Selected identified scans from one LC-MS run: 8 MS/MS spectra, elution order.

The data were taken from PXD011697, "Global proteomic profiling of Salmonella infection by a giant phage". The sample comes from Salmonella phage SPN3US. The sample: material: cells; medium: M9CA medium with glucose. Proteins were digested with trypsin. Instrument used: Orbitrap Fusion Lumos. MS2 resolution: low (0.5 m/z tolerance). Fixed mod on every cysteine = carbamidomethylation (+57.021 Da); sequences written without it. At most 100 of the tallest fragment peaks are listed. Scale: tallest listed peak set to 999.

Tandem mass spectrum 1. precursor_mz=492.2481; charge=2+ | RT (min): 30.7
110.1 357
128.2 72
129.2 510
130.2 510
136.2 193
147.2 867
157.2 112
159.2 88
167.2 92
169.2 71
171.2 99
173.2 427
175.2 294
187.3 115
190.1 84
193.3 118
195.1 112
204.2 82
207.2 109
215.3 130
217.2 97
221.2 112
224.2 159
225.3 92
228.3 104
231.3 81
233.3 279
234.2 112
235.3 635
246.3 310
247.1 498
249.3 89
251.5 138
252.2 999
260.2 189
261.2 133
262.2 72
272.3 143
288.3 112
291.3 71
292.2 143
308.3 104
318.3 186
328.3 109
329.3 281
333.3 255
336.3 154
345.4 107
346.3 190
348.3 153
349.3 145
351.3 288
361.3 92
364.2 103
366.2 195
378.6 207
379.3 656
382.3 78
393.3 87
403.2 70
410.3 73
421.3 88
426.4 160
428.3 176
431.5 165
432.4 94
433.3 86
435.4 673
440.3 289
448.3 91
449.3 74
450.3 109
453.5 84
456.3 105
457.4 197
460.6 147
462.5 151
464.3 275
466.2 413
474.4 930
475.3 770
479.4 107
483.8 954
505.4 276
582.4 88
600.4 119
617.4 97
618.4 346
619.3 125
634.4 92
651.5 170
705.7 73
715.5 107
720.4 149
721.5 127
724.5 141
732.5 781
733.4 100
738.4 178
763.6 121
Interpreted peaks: 147.2 y1 +K; 246.3 y2 +V; 333.3 y3 +S; 448.3 y4 +D; 505.4 y5 +G; 618.4 y6 +L; 732.5 y7 +N; 435.4 y8^2+ +H; 252.2 b2 +NH; 366.2 b3 +N; 479.4 b4 +L; 738.4 b7 +GDS; 129.2 y1-H2O; 228.3 y2-H2O; 348.3 b3-H2O; 720.4 b7-H2O; 410.3 b8-H2O^2+; 224.2 a2; 110.1 imm. H; 619.3 y6 isotope; 733.4 y7 isotope
Candidate sequences:
1. NHNLGDSVK [secure]
Modified residues: none

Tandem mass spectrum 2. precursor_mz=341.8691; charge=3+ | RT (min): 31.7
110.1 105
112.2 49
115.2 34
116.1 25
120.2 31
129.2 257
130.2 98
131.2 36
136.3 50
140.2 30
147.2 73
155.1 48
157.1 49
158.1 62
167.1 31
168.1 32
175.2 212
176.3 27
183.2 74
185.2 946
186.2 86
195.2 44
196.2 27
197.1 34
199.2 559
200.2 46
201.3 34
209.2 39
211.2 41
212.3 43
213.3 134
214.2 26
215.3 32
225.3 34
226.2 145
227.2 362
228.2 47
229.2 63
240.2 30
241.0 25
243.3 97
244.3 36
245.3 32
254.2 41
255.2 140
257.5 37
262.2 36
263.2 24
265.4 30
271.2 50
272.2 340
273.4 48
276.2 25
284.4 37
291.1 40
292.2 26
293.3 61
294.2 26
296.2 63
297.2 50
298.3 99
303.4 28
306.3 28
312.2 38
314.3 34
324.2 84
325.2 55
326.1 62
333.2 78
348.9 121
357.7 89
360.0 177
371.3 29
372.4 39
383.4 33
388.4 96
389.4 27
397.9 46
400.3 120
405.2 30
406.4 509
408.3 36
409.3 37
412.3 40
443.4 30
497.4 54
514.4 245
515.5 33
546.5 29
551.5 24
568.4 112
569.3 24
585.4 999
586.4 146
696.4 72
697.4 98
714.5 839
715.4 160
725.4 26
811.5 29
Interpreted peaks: 175.2 y1 +R; 272.2 y2 +P; 400.3 y3 +K; 514.4 y4 +N; 585.4 y5 +A; 714.5 y6 +E; 357.7 y6^2+; 811.5 y7 +P; 406.4 y7^2+; 213.3 b2 +VI; 255.2 y2-NH3; 568.4 y5-NH3; 697.4 y6-NH3; 348.9 y6-H2O^2+; 185.2 a2; 515.5 y4 isotope; 569.3 y5-NH3 isotope; 586.4 y5 isotope; 715.4 y6 isotope
Candidate sequences:
1. VIPEANKPR [secure]
Modified residues: none

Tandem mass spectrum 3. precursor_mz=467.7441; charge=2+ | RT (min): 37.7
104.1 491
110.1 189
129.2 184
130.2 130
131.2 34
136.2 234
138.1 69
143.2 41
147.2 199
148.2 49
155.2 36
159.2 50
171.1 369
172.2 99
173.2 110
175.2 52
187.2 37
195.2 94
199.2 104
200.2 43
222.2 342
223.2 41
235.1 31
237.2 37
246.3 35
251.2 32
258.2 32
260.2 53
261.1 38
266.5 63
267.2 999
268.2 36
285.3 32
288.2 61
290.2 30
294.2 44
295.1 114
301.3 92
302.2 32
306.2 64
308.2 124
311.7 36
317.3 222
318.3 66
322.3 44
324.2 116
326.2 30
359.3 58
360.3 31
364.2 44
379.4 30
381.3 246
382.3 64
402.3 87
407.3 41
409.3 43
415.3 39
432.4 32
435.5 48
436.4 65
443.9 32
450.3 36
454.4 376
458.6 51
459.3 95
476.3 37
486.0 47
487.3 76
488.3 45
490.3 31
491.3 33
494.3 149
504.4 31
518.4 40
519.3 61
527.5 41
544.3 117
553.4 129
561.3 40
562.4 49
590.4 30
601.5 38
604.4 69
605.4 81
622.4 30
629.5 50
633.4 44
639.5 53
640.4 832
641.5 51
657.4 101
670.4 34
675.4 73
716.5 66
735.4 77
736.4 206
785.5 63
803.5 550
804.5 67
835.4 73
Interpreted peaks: 147.2 y1 +K; 260.2 y2 +I; 317.3 y3 +G; 454.4 y4 +H; 553.4 y5 +V; 640.4 y6 +S; 803.5 y7 +Y; 402.3 y7^2+; 295.1 b2 +MY; 675.4 b6; 129.2 y1-H2O; 622.4 y6-H2O; 785.5 y7-H2O; 364.2 b3-H2O; 657.4 b6-H2O; 267.2 a2; 110.1 imm. H; 136.2 imm. Y; 641.5 y6 isotope; 804.5 y7 isotope
Candidate sequences:
1. MYSVHGIK [secure]
Modified residues: none

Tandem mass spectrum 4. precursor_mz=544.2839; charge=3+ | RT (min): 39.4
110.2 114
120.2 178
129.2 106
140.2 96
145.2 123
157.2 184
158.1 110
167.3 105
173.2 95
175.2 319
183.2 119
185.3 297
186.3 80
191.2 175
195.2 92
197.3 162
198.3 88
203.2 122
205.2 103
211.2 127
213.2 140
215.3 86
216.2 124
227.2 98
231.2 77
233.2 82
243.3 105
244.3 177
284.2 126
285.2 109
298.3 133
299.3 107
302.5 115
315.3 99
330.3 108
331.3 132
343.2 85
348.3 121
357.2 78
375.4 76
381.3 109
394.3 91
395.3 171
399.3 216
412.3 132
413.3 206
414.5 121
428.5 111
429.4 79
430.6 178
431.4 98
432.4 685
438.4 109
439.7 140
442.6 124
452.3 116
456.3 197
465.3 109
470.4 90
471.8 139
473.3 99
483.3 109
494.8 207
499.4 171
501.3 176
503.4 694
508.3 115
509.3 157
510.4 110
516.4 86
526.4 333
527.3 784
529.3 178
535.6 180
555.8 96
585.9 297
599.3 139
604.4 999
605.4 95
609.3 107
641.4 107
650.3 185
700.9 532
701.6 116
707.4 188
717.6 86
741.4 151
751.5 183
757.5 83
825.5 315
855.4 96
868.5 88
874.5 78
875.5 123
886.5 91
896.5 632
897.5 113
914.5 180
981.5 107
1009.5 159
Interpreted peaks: 175.2 y1 +R; 375.4 y3 +TV; 432.4 y4 +G; 503.4 y5 +A; 604.4 y6 +T; 717.6 y7 +I; 585.9 y11^2+; 700.9 y13^2+ +TE; 751.5 y14^2+ +T; 231.2 b2 +ET; 914.5 b8; 157.2 y1-H2O; 357.2 y3-H2O; 599.3 b5-H2O; 825.5 b7-H2O; 896.5 b8-H2O; 203.2 a2; 605.4 y6 isotope; 897.5 b8-H2O isotope
Candidate sequences:
1. ETTERPEAITAGTVR [secure]
Modified residues: none

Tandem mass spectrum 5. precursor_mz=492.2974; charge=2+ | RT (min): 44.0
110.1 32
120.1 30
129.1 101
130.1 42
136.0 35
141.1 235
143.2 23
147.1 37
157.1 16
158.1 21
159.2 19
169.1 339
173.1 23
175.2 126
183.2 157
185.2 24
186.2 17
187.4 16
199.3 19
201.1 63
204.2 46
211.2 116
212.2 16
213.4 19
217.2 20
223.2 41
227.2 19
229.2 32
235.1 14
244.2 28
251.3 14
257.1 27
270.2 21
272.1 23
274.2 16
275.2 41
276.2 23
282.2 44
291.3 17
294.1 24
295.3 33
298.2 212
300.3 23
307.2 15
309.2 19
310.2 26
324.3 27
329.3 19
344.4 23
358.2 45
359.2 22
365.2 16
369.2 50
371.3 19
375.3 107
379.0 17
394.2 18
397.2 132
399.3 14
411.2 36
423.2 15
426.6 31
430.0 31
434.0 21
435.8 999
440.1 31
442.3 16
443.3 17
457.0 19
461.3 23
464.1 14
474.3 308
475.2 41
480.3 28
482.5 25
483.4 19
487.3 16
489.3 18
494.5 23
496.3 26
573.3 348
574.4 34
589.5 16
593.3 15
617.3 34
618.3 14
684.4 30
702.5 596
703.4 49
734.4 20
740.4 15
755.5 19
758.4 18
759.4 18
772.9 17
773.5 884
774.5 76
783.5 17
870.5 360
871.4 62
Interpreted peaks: 175.2 y1 +R; 375.3 y3 +TV; 474.3 y4 +V; 573.3 y5 +V; 702.5 y6 +E; 773.5 y7 +A; 870.5 y8 +P; 435.8 y8^2+; 211.2 b2 +IP; 282.2 b3 +A; 411.2 b4 +E; 158.1 y1-NH3; 358.2 y3-NH3; 684.4 y6-H2O; 183.2 a2; 475.2 y4 isotope; 574.4 y5 isotope; 703.4 y6 isotope; 774.5 y7 isotope; 871.4 y8 isotope
Candidate sequences:
1. IPAEVVTVR [secure]
Modified residues: none

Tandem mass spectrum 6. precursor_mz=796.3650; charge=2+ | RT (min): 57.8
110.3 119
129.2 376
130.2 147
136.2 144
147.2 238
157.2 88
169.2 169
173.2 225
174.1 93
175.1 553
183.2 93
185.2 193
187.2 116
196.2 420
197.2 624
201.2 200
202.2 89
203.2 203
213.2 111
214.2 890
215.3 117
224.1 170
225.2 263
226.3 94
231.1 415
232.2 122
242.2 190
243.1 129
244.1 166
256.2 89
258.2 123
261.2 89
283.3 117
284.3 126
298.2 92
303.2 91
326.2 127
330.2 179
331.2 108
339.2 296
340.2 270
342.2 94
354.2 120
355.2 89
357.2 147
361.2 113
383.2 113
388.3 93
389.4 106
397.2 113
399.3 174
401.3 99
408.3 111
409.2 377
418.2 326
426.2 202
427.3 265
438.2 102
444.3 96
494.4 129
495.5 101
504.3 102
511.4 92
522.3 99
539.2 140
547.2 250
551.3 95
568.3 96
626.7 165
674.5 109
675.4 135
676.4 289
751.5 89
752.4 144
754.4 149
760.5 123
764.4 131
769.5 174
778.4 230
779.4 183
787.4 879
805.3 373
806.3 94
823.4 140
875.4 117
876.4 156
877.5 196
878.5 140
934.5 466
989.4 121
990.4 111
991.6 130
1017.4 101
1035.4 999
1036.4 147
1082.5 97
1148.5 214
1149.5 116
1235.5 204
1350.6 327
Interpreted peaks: 175.1 y1 +R; 361.2 y2 +W; 418.2 y3 +G; 547.2 y4 +E; 676.4 y5 +E; 805.3 y6 +E; 934.5 y7 +E; 1035.4 y8 +T; 1148.5 y9 +L; 1235.5 y10 +S; 1350.6 y11 +D; 242.2 b2 +QI; 357.2 b3 +D; 444.3 b4 +S; 224.1 b2-H2O; 225.2 b2-NH3; 339.2 b3-H2O; 426.2 b4-H2O; 427.3 b4-NH3; 539.2 b5-H2O; 769.5 b7-H2O; 214.2 a2; 1017.4 y8-H2O or a9; 806.3 y6 isotope; 1036.4 y8 isotope; 1149.5 y9 isotope
Candidate sequences:
1. QIDSLTEEEEGWR [secure]
Modified residues: none

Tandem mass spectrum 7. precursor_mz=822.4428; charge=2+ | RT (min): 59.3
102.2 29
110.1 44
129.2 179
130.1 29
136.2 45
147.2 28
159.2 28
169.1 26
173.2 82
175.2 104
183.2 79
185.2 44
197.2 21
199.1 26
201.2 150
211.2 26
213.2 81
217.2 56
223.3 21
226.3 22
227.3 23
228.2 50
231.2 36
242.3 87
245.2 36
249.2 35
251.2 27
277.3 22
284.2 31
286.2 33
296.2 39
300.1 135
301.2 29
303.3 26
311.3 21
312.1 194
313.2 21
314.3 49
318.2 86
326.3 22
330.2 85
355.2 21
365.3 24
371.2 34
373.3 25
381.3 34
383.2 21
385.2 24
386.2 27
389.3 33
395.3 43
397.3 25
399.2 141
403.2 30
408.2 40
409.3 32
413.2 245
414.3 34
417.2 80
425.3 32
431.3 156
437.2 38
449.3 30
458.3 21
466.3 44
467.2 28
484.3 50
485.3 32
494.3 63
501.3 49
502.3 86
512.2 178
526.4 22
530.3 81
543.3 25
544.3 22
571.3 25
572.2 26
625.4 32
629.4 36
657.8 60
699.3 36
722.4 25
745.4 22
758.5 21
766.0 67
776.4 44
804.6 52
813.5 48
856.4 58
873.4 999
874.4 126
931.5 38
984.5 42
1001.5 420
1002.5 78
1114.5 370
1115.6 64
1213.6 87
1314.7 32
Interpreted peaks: 175.2 y1 +R; 303.3 y2 +Q; 466.3 y3 +Y; 629.4 y4 +Y; 776.4 y5 +F; 873.4 y6 +P; 437.2 y6^2+; 1001.5 y7 +K; 1114.5 y8 +I; 1213.6 y9 +V; 1314.7 y10 +T; 722.4 y11^2+ +E; 201.2 b2 +LS; 330.2 b3 +E; 431.3 b4 +T; 530.3 b5 +V; 286.2 y2-NH3; 449.3 y3-NH3; 856.4 y6-NH3; 984.5 y7-NH3; 183.2 b2-H2O; 312.1 b3-H2O; 413.2 b4-H2O; 512.2 b5-H2O; 625.4 b6-H2O; 173.2 a2; 403.2 a4; 502.3 a5; 136.2 imm. Y; 414.3 b4-H2O isotope; 874.4 y6 isotope; 1002.5 y7 isotope; 1115.6 y8 isotope
Candidate sequences:
1. LSETVIKPFYYQR [secure]
Modified residues: none

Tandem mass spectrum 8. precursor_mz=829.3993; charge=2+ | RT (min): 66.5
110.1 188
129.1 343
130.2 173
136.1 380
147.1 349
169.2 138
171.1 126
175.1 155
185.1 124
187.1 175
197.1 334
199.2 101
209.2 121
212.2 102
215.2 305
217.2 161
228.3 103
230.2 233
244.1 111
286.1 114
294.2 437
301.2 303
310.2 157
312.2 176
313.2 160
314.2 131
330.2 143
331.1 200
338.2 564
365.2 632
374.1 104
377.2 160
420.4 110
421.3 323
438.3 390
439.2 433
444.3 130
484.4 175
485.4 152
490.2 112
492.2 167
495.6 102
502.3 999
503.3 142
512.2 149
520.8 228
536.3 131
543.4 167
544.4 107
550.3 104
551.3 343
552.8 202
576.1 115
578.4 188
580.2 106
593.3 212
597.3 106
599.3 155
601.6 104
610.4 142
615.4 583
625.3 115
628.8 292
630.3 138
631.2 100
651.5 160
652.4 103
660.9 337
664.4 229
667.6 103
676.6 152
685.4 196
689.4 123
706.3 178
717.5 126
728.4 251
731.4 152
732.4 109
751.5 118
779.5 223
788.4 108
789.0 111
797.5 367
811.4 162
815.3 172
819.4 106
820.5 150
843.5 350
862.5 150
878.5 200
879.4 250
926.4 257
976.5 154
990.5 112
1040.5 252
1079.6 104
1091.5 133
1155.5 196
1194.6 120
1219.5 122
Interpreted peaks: 147.1 y1 +K; 294.2 y2 +M[Oxidation]; 365.2 y3 +A; 502.3 y4 +H; 615.4 y5 +L; 728.4 y6 +I; 843.5 y7 +D; 990.5 y8 +M[Oxidation]; 552.8 y9^2+ +N; 1219.5 y10 +D; 610.4 y10^2+; 660.9 y11^2+ +T; 717.5 y12^2+ +L; 338.2 b3 +[Gln->pyro-Glu]-QIL; 439.2 b4 +T; 815.3 b7 +DNM[Oxidation]; 129.1 y1-H2O; 421.3 b4-H2O; 536.3 b5-H2O; 197.1 a2; 310.2 a3; 820.5 precursor-H2O^2+; 110.1 imm. H; 503.3 y4 isotope
Candidate sequences:
1. [Gln->pyro-Glu]-QILTDNM[Oxidation]DILHAM[Oxidation]K [secure]
Modified residues: cyclisation to pyroglutamate on the N-terminus, oxidation on M7 and oxidation on M13